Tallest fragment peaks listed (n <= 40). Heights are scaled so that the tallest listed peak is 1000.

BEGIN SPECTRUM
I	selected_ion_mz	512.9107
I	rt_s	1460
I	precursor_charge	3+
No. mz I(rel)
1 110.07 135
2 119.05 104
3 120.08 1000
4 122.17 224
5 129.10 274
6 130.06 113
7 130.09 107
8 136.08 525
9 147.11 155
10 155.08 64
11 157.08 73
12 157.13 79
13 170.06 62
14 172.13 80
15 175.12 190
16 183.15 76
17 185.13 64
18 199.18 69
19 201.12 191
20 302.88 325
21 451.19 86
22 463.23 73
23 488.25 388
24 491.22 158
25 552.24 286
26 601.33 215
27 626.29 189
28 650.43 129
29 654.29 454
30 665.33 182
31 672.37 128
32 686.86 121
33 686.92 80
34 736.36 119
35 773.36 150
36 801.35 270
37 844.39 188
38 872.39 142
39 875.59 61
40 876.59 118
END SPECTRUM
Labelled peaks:
m/z 120.08: imm. F
m/z 136.08: imm. Y
m/z 157.13: int. AI-CO
m/z 175.12: y1
m/z 185.13: int. AI
m/z 451.19: y3
m/z 463.23: a3
m/z 488.25: y4-CH4SO
m/z 491.22: b3
m/z 552.24: y4
m/z 601.33: y5-CH4SO
m/z 626.29: a4
m/z 654.29: b4
m/z 665.33: y5
m/z 672.37: y6-CH4SO
m/z 736.36: y6
m/z 773.36: a5
m/z 801.35: b5
m/z 844.39: a6
m/z 872.39: b6
Hits:
* [+42.0106]-REYYFAITM[+15.9949]ER - likely
Measured neutral mass: 1535.710 Da

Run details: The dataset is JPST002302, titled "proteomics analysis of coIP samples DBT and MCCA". Biological source: Mus musculus. Recorded for this sample: treatment: anti-MCCA antibody pull-down. Digestion was done with trypsin. Fragmentation was carried out by HCD, with Q Exactive as the instrument.